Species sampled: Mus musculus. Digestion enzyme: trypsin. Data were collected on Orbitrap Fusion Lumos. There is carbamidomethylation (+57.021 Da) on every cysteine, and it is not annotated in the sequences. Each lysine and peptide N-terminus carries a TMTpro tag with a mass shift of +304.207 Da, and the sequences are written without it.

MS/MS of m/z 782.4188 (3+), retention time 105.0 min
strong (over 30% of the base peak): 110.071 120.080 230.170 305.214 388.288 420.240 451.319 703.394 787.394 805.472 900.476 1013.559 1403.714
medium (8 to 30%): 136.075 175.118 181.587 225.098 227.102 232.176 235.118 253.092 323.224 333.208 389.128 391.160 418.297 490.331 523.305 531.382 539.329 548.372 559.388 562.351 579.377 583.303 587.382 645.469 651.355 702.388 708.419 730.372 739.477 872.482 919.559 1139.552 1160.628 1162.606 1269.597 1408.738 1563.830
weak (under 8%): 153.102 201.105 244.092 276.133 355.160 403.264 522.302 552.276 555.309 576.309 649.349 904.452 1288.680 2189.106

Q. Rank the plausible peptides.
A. DYFGLLFQDHPEQK (99%)

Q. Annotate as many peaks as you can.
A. 110.071 -> H immonium, 120.080 -> F immonium, 136.075 -> Y immonium, 225.098 -> DH-CO internal, 227.102 -> PE internal, 235.118 -> HP internal, 244.092 -> QD internal, 253.092 -> DH internal, 276.133 -> FQ internal, 305.214 -> whole tag, 355.160 -> PEQ internal, 391.160 -> FQD internal, 420.240 -> b1, 451.319 -> y1, 555.309 -> a2, 562.351 -> y2-NH3, 579.377 -> y2, 583.303 -> b2, 708.419 -> y3, 730.372 -> b3, 787.394 -> b4, 805.472 -> y4, 872.482 -> a5, 900.476 -> b5, 1013.559 -> b6, 1160.628 -> b7, 1288.680 -> b8, 1403.714 -> b9

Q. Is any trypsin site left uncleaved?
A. No, none.

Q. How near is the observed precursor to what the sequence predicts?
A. From the calculated m/z, 782.4189, an error of -0.1 ppm follows.

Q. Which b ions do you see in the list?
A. b1, b2, b3, b4, b5, b6, b7, b8 and b9.